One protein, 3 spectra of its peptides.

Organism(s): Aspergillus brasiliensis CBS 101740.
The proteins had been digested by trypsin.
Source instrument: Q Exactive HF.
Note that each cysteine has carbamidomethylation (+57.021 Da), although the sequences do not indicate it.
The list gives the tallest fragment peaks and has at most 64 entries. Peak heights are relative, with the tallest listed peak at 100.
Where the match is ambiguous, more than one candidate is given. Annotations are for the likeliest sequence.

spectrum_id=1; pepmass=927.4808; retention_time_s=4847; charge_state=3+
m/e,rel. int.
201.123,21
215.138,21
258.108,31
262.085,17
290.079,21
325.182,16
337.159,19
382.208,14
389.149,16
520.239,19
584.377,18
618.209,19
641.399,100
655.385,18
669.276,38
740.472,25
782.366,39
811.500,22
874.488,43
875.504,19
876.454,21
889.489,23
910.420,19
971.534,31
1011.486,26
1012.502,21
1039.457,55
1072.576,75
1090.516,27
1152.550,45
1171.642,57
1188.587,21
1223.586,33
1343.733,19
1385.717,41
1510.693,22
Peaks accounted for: internal-VT (201.123), internal-QE (258.108), internal-TC (262.085), internal-GPNI (382.208), b9++ (520.239), y5 (584.377), y6 (641.399), b6 (669.276), y7 (740.472), b7 (782.366), y8 (811.500), b8 (910.420), y9 (971.534), b9 (1039.457), y10 (1072.576), b21-NH3++ (1090.516), b10 (1152.550), y11 (1171.642), b11 (1223.586), b14 (1510.693)
Call: THESDVIQEIATADVVTCAVGPNILK, probability 0.99

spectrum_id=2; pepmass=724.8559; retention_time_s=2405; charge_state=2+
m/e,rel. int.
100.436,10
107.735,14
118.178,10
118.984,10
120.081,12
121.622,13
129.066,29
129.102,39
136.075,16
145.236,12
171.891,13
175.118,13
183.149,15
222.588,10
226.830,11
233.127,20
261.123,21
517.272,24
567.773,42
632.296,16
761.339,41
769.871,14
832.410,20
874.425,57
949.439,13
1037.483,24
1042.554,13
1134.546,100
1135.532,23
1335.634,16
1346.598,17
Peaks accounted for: Imm-Y (136.075), y1 (175.118), internal-PY-CO (233.127), internal-PY (261.123), y4 (517.272), y9++ (567.773), y5 (632.296), y6 (761.339), y7 (874.425), y8 (1037.483), y9 (1134.546)
Call: ISNPYLEDNVER, probability 0.99

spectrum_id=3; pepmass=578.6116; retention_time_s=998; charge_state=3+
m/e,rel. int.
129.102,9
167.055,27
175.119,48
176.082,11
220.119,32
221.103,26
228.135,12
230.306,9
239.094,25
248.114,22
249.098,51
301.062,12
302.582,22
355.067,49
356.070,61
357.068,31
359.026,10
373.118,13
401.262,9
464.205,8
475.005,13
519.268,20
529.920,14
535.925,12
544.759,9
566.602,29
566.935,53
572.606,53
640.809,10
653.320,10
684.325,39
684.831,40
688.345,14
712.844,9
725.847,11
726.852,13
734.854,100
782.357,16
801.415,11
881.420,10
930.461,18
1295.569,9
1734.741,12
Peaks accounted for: y1 (175.119), b2-H2O (248.114), b2-NH3 (249.098), y8++ (519.268), precursor-H2O+++ (572.606), y10++ (640.809), y5 (653.320), y11++ (684.325), y11++ M+1 (684.831), y12-H2O++ (725.847), y12++ (734.854), y6 (782.357), y7 (881.420)
Call: QHTSQDRVESLYDR, probability 0.99

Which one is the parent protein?
Mannitol-1-phosphate 5-dehydrogenase (ASPBRDRAFT_117349, A0A1L9UX80).

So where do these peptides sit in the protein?
THESDVIQEIATADVVTCAVGPNILK (73-98), QHTSQDRVESLYDR (138-151), ISNPYLEDNVER (282-293).

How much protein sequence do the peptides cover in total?
The peptides cover 52 of the 388 residues, i.e. 13%.